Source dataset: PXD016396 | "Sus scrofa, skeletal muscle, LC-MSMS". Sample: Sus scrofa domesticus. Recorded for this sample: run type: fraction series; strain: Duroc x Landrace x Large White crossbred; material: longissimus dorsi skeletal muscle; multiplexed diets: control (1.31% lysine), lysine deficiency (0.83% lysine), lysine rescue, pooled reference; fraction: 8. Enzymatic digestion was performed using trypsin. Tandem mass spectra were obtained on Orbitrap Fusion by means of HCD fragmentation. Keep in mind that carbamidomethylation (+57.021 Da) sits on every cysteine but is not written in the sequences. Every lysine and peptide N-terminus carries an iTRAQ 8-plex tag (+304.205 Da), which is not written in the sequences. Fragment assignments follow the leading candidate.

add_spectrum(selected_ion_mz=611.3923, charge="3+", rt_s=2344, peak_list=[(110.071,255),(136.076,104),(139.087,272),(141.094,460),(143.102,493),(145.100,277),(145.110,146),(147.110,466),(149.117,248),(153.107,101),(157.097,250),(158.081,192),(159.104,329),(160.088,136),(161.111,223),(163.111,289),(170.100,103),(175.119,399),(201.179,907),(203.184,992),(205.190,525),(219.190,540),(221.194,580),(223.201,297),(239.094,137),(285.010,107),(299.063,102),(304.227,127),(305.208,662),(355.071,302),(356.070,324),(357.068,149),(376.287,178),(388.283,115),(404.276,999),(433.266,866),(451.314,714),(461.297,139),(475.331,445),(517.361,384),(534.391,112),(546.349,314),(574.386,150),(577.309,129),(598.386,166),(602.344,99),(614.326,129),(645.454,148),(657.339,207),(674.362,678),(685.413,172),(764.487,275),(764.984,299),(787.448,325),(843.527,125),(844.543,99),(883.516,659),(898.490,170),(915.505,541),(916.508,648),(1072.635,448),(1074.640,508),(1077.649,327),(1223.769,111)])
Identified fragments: {"y1 +K": 451.314, "y2 +F": 598.386, "y3 +S": 685.413, "y5 +PT": 883.516, "b1 +V": 404.276, "b2 +L": 517.361, "b3 2+ +K": 475.331, "b5 2+ +PT": 574.386, "a1": 376.287, "tag ion": 305.208}
Candidate: VLKPTSFK
Match probability: 0.99
Modified residues: only the fixed ones; Elemental formula: C65[13C]21H146N19[15N]3O20; Theoretical neutral mass: 1831.1699 Da; Precursor error: -8.1 ppm; Bond coverage: 6 of 7; Observed mass: 1831.155 Da; Termini: one end was not made by the enzyme